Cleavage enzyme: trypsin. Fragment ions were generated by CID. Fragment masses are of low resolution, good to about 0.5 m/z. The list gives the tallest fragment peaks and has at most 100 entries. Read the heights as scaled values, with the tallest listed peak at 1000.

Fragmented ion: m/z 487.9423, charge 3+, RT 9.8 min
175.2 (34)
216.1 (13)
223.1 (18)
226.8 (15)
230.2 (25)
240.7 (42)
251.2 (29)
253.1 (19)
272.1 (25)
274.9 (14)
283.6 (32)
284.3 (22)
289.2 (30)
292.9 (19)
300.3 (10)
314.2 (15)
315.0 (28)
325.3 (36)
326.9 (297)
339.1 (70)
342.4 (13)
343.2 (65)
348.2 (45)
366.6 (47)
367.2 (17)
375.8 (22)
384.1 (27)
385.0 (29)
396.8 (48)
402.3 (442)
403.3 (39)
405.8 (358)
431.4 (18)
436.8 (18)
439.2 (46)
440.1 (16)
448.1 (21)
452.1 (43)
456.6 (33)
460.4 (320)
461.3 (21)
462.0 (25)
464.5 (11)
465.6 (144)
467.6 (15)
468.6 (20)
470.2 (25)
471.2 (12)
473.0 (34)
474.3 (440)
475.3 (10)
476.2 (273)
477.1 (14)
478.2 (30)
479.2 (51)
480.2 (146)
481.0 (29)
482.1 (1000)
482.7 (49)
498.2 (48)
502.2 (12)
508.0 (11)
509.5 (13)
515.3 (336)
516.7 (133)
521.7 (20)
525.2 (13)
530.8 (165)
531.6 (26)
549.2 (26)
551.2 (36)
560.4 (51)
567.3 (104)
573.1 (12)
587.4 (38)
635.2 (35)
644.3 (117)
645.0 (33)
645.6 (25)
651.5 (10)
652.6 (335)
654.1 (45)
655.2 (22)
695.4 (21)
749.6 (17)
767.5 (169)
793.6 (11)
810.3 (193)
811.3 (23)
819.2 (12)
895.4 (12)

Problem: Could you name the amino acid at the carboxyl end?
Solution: R (arginine).

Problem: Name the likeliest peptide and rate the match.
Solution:
1. [TMT6plex]-LHSQDHILNR (prob. 99%)

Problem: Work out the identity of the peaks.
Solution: y1 at 175.2, y2 at 289.2, y3 at 402.3, y4 at 515.3, y5 at 652.6, y5++ at 326.9, y6 at 767.5, y9++ at 560.4, b1 at 343.2, b2 at 480.2, b3 at 567.3, b4 at 695.4, b5 at 810.3, b5++ at 405.8, b6++ at 474.3, b7++ at 530.8, b8++ at 587.4, b9++ at 644.3, b6-H2O++ or b6-NH3++ at 465.6, precursor-H2O+++ at 482.1, y3 isotope at 403.3, b2 isotope at 481.0, b5 isotope at 811.3